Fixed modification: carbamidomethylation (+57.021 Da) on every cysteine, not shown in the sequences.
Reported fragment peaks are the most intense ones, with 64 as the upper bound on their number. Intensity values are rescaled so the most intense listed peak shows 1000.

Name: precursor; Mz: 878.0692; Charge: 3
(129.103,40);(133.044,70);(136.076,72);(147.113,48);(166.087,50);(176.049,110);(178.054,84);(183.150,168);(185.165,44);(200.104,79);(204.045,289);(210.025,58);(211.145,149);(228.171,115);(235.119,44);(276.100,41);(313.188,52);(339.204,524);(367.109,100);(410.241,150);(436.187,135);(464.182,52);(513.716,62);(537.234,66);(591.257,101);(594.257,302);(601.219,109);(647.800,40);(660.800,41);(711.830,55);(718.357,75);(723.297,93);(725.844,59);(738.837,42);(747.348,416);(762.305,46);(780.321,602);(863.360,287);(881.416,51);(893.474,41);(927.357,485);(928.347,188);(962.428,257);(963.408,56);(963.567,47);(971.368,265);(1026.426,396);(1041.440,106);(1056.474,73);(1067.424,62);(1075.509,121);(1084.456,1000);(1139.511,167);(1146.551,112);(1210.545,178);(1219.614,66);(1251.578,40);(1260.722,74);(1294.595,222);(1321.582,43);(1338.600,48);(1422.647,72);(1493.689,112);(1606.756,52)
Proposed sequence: (+43.01)-CYPHPGSELPLQALVM(+15.99)GEGTCEK - 80%
Observed mass: 2631.186 Da
Explained peaks: 147.113 is y1 +K; 436.187 is y3 +CE; 537.234 is y4 +T; 594.257 is y5 +G; 723.297 is y6 +E; 780.321 is y7 +G; 927.357 is y8 +M(+15.99); 464.182 is y8 2+; 1026.426 is y9 +V; 513.716 is y9 2+; 1139.511 is y10 +L; 1210.545 is y11 +A; 1338.600 is y12 +Q; 204.045 is b1 +(+43.01)-C; 367.109 is b2 +Y; 601.219 is b4 +PH; 971.368 is b8; 1084.456 is b9 +L; 591.257 is b10 2+ +P; 1294.595 is b11 +L; 647.800 is b11 2+; 1422.647 is b12 +Q; 711.830 is b12 2+; 1493.689 is b13 +A; 747.348 is b13 2+; 129.103 is y1-H2O; 762.305 is y7-H2O; 863.360 is y8-CH4SO; 962.428 is y9-CH4SO; 1075.509 is y10-CH4SO; 1146.551 is y11-CH4SO; 1321.582 is y12-NH3; 660.800 is y12-H2O 2+; 738.837 is b13-NH3 2+; 176.049 is a1; 183.150 is internal LP-CO; 200.104 is internal QA; 211.145 is internal LP; 235.119 is internal PH; 313.188 is internal LQA; 339.204 is internal PLQ; 410.241 is internal PLQA; 133.044 is imm. C(cam); 136.076 is imm. Y

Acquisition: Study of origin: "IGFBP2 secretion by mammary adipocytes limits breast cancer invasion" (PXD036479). This sample is of Homo sapiens origin. The sample: material: conditioned medium; extract: GFP-trap immunoprecipitation after DTBP cross-linking. Enzyme used for proteolysis: trypsin. Spectra from Q Exactive HF, fragmentation method HCD.